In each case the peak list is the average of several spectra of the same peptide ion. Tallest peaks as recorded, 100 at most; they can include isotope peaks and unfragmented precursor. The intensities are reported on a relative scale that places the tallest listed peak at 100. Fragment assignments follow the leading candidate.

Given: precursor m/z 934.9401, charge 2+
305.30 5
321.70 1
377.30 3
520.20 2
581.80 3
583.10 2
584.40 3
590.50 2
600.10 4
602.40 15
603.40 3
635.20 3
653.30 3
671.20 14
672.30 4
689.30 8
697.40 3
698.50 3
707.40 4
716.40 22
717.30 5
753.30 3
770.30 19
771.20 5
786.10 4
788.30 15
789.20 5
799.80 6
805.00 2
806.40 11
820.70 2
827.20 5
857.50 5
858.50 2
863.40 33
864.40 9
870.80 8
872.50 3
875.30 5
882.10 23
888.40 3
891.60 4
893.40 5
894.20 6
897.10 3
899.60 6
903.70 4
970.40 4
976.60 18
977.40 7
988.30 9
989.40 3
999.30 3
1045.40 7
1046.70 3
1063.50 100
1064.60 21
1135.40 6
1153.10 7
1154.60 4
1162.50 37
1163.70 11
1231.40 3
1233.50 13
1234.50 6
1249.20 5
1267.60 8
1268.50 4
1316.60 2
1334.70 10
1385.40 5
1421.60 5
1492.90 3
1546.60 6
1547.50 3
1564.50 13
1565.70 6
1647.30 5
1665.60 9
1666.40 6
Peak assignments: 305.30: y3 +TGK, 602.40: y6 +PSL, 716.40: y7 +N, 863.40: y8 +M(+15.99), 976.60: y9 +I, 1063.50: y10 +S, 1162.50: y11 +V, 581.80: y11^2+, 1233.50: y12 +A, 1334.70: y13 +T, 1421.60: y14 +S, 1492.90: y15 +A, 891.60: y17^2+ +EC(+57.02), 707.40: b7, 806.40: b8 +V, 893.40: b9 +S, 1267.60: b12 +IM(+15.99)N, 1564.50: b15 +PSL, 1665.60: b16 +T, 584.40: y6-H2O, 698.50: y7-H2O, 1045.40: y10-H2O, 1316.60: y13-H2O, 689.30: b7-H2O, 788.30: b8-H2O, 875.30: b9-H2O, 988.30: b10-H2O, 1135.40: b11-H2O, 1546.60: b15-H2O, 603.40: y6 13C, 717.30: y7 13C, 789.20: b8-H2O 13C, 864.40: y8 13C, 977.40: y9 13C, 989.40: b10-H2O 13C, 1064.60: y10 13C, 1163.70: y11 13C, 1234.50: y12 13C, 1268.50: b12 13C, 1565.70: b15 13C, 1666.40: b16 13C
Candidate sequences: {"SEC(+57.02)ASTAVSIM(+15.99)NPSLTGK": "confident"}
Modifications: carbamidomethylation on C3 and oxidation on M11
Explained intensity: 71%
Bond coverage: 13 of 17
Source protein: Ubiquitin-activating enzyme E1 1 (ptr3, O94609)
Order taken from the database: E2-C3, P13-L15, G17-K18

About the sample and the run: The biological material was derived from Schizosaccharomyces pombe. Peptide fragmentation: CID. Fragments were measured at unit resolution, so match them within 0.5 m/z.